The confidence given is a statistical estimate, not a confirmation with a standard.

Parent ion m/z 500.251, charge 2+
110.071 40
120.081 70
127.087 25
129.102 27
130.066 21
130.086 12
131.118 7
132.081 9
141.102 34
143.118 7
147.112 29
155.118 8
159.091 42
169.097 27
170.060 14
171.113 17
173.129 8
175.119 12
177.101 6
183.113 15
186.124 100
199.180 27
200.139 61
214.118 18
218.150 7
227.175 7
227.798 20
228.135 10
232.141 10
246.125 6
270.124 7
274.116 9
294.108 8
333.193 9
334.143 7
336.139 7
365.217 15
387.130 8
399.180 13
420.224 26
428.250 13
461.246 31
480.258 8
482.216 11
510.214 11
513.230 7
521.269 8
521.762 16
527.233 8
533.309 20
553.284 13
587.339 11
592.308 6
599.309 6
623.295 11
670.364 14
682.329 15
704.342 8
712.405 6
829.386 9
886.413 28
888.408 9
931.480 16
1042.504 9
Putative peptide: IGFEGMFAK
Match confidence: 99%
Chemical formula: C47H70N10O12S
Calculated monoisotopic mass: 998.4895 Da
Share of listed intensity explained: 29%
Cleavages seen: 7 of 8
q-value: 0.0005
Taxon: Mus musculus
Observed mass: 998.487 Da
Order taken from the database: G5-M6
Interpreted peaks: 147.112: y1, 218.150: y2, 365.217: y3, 553.284: y5, 682.329: y6, 829.386: y7, 886.413: y8, 171.113: b2, 129.102: y1-H2O, 130.086: y1-NH3, 200.139: y2-H2O, 143.118: a2, 336.139: int(GMF), 120.081: immonium F
Likely interfering peptide: NVNIQNFHISWK, 3+, precursor 500.60. Ions: 214.118: b2, 333.193: y2, 420.224: y3, 533.309: y4, 670.364: y5, 931.480: y7

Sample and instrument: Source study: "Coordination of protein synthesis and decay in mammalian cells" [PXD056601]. The sample derives from Mus musculus. FASP digestion (TCEP reduction, iodoacetamide alkylation, trypsin/LysC), C18 StageTip desalting; nanoLC on 50 cm C18 column, 150 min gradient, Orbitrap Exploris 480, data-dependent HCD acquisition, label-free quantification. The digestion used trypsin. Fragmentation was carried out by HCD, with Orbitrap Exploris 480 as the instrument.